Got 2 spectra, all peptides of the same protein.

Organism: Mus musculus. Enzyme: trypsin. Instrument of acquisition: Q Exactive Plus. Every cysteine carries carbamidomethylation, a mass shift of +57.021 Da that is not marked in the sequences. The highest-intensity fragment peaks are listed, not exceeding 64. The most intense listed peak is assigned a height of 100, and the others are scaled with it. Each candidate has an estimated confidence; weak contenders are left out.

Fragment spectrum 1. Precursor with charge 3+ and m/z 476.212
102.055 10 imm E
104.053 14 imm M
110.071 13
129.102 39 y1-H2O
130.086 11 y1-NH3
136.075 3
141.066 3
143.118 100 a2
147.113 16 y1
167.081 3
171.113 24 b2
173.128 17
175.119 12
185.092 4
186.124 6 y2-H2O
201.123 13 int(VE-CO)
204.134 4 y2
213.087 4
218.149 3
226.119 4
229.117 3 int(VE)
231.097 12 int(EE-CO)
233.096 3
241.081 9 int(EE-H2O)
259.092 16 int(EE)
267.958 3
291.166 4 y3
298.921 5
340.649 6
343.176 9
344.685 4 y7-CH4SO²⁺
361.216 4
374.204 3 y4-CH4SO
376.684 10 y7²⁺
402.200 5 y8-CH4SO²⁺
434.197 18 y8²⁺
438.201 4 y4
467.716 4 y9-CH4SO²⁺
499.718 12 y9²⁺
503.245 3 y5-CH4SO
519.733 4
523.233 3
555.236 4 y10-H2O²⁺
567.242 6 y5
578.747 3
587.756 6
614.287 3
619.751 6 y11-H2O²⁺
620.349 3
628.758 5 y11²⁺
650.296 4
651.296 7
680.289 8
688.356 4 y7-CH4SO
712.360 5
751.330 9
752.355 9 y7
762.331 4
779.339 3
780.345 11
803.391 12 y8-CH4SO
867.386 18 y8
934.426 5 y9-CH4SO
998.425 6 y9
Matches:
1. AVEEMN(+0.98)GKEM(+15.99)SGK	99%

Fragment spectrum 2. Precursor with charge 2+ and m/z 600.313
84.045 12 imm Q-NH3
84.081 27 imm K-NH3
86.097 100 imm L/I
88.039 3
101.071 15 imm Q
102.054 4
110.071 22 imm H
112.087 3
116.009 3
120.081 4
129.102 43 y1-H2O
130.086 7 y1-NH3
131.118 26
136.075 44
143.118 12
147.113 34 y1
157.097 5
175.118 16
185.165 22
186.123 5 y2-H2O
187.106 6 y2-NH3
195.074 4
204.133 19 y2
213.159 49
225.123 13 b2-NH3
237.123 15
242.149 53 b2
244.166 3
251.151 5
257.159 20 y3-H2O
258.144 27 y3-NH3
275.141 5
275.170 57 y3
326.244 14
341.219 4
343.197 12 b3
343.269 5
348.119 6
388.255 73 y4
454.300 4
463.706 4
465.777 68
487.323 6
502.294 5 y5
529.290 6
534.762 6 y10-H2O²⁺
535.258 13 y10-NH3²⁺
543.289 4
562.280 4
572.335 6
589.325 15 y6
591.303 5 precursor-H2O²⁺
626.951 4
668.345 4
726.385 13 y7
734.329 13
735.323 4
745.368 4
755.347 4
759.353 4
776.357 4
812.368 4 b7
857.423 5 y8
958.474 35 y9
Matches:
1. IQTMHSNLAGK	99%

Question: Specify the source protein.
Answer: Polyadenylate-binding protein (Pabpc4, Q6PHQ9).

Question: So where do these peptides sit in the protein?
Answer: AVEEMNGKEMSGK (247-259), IQTMHSNLAGK (595-605).

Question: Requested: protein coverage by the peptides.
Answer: In residues: 24 of 660, or 4%.